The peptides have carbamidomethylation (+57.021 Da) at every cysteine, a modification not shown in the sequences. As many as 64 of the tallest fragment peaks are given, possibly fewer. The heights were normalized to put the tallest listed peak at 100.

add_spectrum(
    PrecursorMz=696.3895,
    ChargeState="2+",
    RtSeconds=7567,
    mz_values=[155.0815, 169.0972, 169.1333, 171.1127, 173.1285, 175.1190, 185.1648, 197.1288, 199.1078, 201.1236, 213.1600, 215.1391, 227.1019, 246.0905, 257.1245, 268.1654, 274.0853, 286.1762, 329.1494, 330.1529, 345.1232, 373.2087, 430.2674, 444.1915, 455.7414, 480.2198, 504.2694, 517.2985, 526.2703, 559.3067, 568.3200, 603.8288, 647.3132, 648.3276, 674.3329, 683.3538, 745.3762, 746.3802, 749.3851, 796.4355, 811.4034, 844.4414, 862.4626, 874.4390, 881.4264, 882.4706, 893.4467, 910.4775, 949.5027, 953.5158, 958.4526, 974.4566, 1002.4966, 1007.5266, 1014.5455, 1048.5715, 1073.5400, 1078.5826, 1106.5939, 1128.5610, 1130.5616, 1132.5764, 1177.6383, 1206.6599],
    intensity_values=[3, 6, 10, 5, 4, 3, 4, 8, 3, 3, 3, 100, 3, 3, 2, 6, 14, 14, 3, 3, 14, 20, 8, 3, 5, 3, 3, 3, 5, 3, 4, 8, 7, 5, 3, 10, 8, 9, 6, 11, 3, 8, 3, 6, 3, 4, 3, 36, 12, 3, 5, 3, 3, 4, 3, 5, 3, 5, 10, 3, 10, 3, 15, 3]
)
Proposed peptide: VLAFHDINPVAPV (confidence 99%)
Modifications: none
Formula: C66H102N16O17
Monoisotopic mass: 1390.7609 Da
Intensity explained: 51%
Organism: Aquifex aeolicus
Measured neutral mass: 1390.764 Da
Termini: one end was not made by the enzyme
Annotation:
- int(AP), 169.0972
- int(VA), 171.1127
- a2, 185.1648
- y2-18, 197.1288
- b2, 213.1600
- y2, 215.1391
- y3-18, 268.1654
- y3, 286.1762
- b8^2+, 455.7414
- int(HDIN), 480.2198
- b9^2+, 504.2694
- b5, 568.3200
- b6, 683.3538
- b7, 796.4355
- b8-17, 893.4467
- b8, 910.4775
- b9, 1007.5266
- b10, 1106.5939
- b11, 1177.6383

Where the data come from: This sample is of Aquifex aeolicus origin. Recorded for this sample: strain: VF5; material: cells; medium: SME mineral medium with thiosulfate under H2/CO2; time: late exponential phase; extract: total protein extract (5% SDS), S-Trap digestion. Protein cleavage by trypsin. The fragmentation method was HCD, and the measurements were made on Q Exactive.